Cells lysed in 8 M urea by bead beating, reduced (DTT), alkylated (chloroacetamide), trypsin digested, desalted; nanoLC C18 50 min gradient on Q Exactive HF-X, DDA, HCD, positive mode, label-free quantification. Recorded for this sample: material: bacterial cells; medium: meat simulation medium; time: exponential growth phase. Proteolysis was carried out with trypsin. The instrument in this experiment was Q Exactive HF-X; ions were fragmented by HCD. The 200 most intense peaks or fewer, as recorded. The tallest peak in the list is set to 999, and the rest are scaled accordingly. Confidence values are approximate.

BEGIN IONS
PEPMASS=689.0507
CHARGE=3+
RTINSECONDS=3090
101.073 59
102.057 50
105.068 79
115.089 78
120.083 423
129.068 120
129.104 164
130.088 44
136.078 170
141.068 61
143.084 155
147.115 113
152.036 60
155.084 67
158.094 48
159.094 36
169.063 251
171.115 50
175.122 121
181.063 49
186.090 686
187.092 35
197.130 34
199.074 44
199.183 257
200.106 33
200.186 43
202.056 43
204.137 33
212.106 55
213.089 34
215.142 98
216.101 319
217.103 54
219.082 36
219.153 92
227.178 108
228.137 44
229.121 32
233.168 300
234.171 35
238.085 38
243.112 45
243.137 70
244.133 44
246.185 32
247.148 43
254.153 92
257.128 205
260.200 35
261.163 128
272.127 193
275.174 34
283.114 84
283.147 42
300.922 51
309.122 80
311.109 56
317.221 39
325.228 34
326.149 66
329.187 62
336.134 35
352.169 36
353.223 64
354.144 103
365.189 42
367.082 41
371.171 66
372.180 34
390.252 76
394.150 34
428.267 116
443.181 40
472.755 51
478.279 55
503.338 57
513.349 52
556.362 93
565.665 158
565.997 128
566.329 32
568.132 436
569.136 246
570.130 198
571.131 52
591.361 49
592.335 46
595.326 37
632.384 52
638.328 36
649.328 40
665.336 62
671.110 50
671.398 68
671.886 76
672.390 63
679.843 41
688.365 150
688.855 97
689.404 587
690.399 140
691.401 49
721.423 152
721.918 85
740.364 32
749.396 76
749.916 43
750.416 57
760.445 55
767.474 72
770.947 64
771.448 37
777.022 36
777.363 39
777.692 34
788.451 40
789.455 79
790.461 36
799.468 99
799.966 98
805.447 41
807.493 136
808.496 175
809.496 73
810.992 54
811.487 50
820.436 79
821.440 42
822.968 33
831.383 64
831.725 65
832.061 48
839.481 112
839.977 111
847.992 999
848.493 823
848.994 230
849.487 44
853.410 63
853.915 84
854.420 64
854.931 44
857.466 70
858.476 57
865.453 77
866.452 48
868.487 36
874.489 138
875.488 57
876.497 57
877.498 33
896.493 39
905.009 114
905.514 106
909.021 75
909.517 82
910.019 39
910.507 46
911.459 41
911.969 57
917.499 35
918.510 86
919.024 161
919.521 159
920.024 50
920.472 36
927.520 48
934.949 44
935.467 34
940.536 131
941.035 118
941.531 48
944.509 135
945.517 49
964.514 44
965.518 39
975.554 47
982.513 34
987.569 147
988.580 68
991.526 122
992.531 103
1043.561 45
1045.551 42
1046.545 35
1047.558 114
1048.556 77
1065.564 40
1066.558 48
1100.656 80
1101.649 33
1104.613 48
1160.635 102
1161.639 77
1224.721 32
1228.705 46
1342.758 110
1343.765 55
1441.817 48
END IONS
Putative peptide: GQANPGVVNQLLNQELSKR [almost certain]
Modified residues: none | Formula: C87H149N29O29 | Theoretical neutral mass: 2064.1076 Da | Precursor mass error: +11.0 ppm | Taxon: Carnobacterium divergens | Measured neutral mass: 2064.130 Da
What each peak is:
101.073: imm(Q)
102.057: imm(E)
158.094: a2
169.063: b2-NH3
175.122: y1
186.090: b2
187.092: b2 isotope
254.153: int PGV
257.128: b3
353.223: int PGVV
354.144: b4-NH3
371.171: b4
390.252: y3
503.338: y4
595.326: int PGVVNQ
632.384: y5
671.886: y11²⁺
672.390: y11²⁺ isotope
721.423: y12²⁺
760.445: y6
770.947: y13²⁺
771.448: y13²⁺ isotope
799.468: y14²⁺
799.966: y14²⁺ isotope
839.481: y15-NH3²⁺
839.977: y15-NH3²⁺ isotope
847.992: y15²⁺
848.493: y15²⁺ isotope
848.994: y15²⁺ 2nd isotope
857.466: y7-NH3
858.476: y7-NH3 isotope
874.489: y7
875.488: y7 isotope
896.493: y16-NH3²⁺
905.009: y16²⁺
905.514: y16²⁺ isotope
940.536: y17²⁺
941.035: y17²⁺ isotope
941.531: y17²⁺ 2nd isotope
987.569: y8
988.580: y8 isotope
1100.656: y9
1228.705: y10
1342.758: y11
1343.765: y11 isotope
1441.817: y12
Looks chimeric with: AAEIDADVILM[Oxidation]AK (2+, m/z 688.37): b2 143.084, y1 147.115, b3 272.127, y3 365.189, y4 478.279, y5 591.361, y8 876.497, y9 991.526, y10 1104.613